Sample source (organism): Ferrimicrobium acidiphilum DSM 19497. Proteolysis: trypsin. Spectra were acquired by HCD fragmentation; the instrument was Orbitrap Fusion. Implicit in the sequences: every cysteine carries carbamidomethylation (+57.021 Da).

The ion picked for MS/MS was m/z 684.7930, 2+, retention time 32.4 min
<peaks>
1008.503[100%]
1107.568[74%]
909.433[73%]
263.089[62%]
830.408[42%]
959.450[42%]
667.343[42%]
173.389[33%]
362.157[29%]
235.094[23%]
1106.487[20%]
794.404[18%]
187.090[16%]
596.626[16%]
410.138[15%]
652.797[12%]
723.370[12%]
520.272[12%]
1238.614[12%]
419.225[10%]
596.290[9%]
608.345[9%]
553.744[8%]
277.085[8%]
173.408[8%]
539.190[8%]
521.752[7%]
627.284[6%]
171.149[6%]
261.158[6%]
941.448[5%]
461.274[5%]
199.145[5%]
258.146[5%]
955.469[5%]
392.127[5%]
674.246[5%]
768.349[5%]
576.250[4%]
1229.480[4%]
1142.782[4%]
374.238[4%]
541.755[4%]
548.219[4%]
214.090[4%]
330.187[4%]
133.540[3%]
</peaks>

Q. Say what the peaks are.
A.
| m/z | ion |
|---|---|
| 261.16 | y3 |
| 419.23 | y5 |
| 520.27 | y6 |
| 667.34 | y7 |
| 830.41 | y8 |
| 959.45 | y9 |
| 1106.49 | y10 |
| 553.74 | y10++ |
| 627.28 | y11++ |
| 410.14 | b3 |
| 539.19 | b4 |
| 941.45 | y9-H2O |
| 392.13 | b3-H2O |
| 652.80 | prec-CH4SO++ |

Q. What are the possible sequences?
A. DFM(+15.99)EYFTSAGGK
Reliability: 99%

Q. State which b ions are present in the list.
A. b3 and b4.